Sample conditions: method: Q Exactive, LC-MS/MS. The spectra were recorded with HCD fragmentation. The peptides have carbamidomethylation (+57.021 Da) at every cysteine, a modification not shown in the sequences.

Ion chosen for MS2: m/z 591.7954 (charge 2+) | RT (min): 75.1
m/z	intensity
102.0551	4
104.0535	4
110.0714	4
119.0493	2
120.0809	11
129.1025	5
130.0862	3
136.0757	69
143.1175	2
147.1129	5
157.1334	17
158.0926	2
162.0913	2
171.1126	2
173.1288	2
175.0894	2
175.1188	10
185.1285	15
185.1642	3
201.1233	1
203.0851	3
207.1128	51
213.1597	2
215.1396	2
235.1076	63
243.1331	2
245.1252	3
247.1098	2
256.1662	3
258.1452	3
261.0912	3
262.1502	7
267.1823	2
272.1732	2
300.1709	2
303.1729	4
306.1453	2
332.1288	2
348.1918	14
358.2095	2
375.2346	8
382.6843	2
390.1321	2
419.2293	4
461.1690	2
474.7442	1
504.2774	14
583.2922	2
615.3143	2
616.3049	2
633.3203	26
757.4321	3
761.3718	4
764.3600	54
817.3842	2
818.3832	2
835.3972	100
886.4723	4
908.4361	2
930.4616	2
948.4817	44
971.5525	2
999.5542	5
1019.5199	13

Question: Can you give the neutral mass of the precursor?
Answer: Computed: 1181.576 Da. Method: (m/z − 1.00728) × 2.

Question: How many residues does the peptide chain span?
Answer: 10 residues.

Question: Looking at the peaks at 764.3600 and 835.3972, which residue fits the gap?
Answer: Peak-to-peak difference 71.0372; matches alanine (A), residue mass 71.0371.

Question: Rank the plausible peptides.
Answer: YAIAMEEISR [0.99]

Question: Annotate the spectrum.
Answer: 102.0551 = immonium E | 104.0535 = immonium M | 136.0757 = immonium Y | 157.1334 = int(AI-CO) | 158.0926 = y1-NH3+ | 173.1288 = int(IS-CO) | 175.0894 = int(AM-CO) | 175.1188 = y1+ | 185.1285 = int(AI) | 201.1233 = int(IS) | 203.0851 = int(AM) | 207.1128 = a2+ | 215.1396 = int(EI-CO) | 235.1076 = b2+ | 243.1331 = int(EI) | 245.1252 = y2-NH3+ | 256.1662 = int(AIA) | 261.0912 = int(ME) | 262.1502 = y2+ | 332.1288 = int(AME) | 348.1918 = b3+ | 358.2095 = y3-NH3+ | 375.2346 = y3+ | 382.6843 = y6++ | 390.1321 = int(MEE) | 419.2293 = b4+ | 461.1690 = int(AMEE) | 474.7442 = y8++ | 504.2774 = y4+ | 615.3143 = y5-H2O+ | 633.3203 = y5+ | 764.3600 = y6+ | 817.3842 = y7-H2O+ | 835.3972 = y7+ | 948.4817 = y8+ | 1019.5199 = y9+